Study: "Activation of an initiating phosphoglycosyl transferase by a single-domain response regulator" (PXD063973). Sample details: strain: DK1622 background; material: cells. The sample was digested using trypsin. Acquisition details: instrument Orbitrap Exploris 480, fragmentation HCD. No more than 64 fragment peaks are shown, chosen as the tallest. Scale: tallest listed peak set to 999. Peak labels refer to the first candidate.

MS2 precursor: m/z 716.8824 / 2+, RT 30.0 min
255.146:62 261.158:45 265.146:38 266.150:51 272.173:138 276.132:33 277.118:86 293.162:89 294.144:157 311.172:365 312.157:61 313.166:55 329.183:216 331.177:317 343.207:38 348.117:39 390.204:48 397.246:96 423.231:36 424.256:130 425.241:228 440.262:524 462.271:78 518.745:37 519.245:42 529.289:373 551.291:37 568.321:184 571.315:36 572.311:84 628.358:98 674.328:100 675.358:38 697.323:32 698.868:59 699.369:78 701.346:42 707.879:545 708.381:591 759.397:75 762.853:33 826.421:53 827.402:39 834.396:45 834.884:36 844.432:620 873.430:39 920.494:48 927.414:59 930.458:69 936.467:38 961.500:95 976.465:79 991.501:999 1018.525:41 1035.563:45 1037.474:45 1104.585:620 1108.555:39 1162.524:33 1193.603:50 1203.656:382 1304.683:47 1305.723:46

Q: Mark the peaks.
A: {"y8": 991.501, "y7": 844.432, "y9": 1104.585, "precursor-H2O(2+)+i": 708.381, "precursor-H2O(2+)": 707.879, "y4": 440.262, "y10": 1203.656, "b3-H2O": 311.172, "b4-NH3": 425.241, "b3": 329.183, "y5": 568.321, "y2": 272.173, "b4-H2O": 424.256, "int FE": 277.118, "b5-NH3": 572.311, "y2-NH3": 255.146, "b3-NH3": 312.157, "y7-H2O": 826.421, "int PAP": 266.150, "int LFE": 390.204, "int LF": 261.158, "b6-NH3": 701.346, "y7-NH3": 827.402, "y3": 343.207, "y5-NH3": 551.291, "y4-NH3": 423.231}

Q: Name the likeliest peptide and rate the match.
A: QTVLFEFQPAPR (99%)

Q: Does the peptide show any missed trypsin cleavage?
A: Count: 0.

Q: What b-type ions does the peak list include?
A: b3.

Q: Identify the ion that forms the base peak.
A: What appears at m/z 991.501 is y8, namely the last 8 residues (FEFQPAPR), charge 1+.